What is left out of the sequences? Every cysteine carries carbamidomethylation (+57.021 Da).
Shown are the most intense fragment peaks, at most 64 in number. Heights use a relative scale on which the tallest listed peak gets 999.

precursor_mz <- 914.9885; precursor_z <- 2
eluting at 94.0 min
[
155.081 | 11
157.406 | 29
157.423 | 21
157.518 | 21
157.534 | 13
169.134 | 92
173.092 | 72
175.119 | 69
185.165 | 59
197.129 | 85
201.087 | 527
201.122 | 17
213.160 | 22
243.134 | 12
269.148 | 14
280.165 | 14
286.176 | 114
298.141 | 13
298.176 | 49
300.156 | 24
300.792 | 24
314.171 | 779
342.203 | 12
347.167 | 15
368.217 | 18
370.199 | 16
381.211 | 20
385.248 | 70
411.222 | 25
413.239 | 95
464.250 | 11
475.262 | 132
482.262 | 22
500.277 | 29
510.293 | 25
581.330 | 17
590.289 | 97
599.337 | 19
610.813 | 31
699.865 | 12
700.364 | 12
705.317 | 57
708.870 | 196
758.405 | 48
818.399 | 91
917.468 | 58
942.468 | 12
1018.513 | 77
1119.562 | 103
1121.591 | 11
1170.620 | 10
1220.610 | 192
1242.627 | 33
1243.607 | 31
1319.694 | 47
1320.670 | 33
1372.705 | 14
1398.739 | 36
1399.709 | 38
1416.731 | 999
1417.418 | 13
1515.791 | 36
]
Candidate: AEIVPVTTTVLDDKGDR
Reliability: very high, 99%
Runners-up: none
Modifications: none | Molecular formula: C78H133N21O29 | Precursor error: +2.5 ppm | Cleavages seen: 14 of 16 | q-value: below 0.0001 | Order not shown by the fragments: A1-E2, G15-D16
Peak identities: 169.134 is int VP-CO; 173.092 is a2; 175.119 is y1; 185.165 is int IV-CO; 197.129 is int VP; 201.087 is b2; 201.122 is int VT; 213.160 is int IV; 243.134 is int EI; 280.165 is int PVT-H2O; 286.176 is a3; 298.176 is int PVT; 314.171 is b3; 342.203 is int EIV; 347.167 is y3; 385.248 is a4; 413.239 is b4; 475.262 is y4; 510.293 is b5; 590.289 is y5; 599.337 is int PVTTTV; 610.813 is y11++; 699.865 is y13-H2O++; 700.364 is y13-H2O++ M+1; 705.317 is y6; 708.870 is y13++; 758.405 is y14++; 818.399 is y7; 917.468 is y8; 1018.513 is y9; 1119.562 is y10; 1220.610 is y11; 1399.709 is y13-NH3; 1416.731 is y13; 1515.791 is y14

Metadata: Material from Rattus norvegicus was analysed. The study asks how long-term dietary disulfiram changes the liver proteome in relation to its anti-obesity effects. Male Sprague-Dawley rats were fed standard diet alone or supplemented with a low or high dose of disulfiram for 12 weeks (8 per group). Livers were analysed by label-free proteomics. Liver homogenized in sodium deoxycholate buffer, reduced/alkylated (TCEP, chloroacetamide), trypsin digested, SDB-RPS StageTip cleanup; nanoLC C18 120 min gradient, Q Exactive HF-X DDA top20 HCD positive mode; MaxQuant LFQ. Sample details: strain: Sprague-Dawley; material: liver; treatment: disulfiram; dose: 100 mg/kg body weight; medium: standard diet; time: 12 weeks. Protease used: trypsin. Fragmentation was done with HCD.